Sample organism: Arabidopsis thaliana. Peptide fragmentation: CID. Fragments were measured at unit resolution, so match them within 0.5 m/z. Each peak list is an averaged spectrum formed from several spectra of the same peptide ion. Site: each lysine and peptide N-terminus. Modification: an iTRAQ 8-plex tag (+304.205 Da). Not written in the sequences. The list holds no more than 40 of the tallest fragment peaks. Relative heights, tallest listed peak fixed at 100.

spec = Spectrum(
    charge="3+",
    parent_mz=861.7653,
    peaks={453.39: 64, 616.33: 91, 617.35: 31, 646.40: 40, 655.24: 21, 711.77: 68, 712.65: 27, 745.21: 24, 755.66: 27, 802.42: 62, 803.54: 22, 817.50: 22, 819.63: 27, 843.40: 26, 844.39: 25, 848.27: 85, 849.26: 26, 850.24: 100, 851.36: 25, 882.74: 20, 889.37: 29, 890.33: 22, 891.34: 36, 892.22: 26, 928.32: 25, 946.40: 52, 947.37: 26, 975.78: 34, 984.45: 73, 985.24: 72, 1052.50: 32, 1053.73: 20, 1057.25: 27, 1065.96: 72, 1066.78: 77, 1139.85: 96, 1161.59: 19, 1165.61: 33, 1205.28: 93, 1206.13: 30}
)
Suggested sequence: TAGGFSGAVISGLSQGSGEYFMR
Match confidence: high, 99%
Modifications: only the fixed ones; Formula: C106[13C]7H175N30[15N]O36S; Share of listed intensity explained: 69%; Order taken from the database: T1-V9, S11-G12
Peak labels: 1139.85 b21²⁺; 1205.28 b22²⁺; 616.33 y4; 848.27 b16²⁺; 984.45 b19²⁺; 1065.96 b20²⁺; 711.77 b13²⁺; 453.39 y3; 802.42 y6; 946.40 y8; 646.40 b12-H2O²⁺; 891.34 b17²⁺; 1165.61 b10; 1052.50 b9; 617.35 y4 isotope; 889.37 y7; 819.63 b15²⁺; 755.66 b14²⁺; 1057.25 b20-H2O²⁺; 947.37 y8 isotope; 928.32 y8-H2O; 745.21 y5; 803.54 y6 isotope; 655.24 b12²⁺; 882.74 b17-H2O²⁺; 1161.59 y10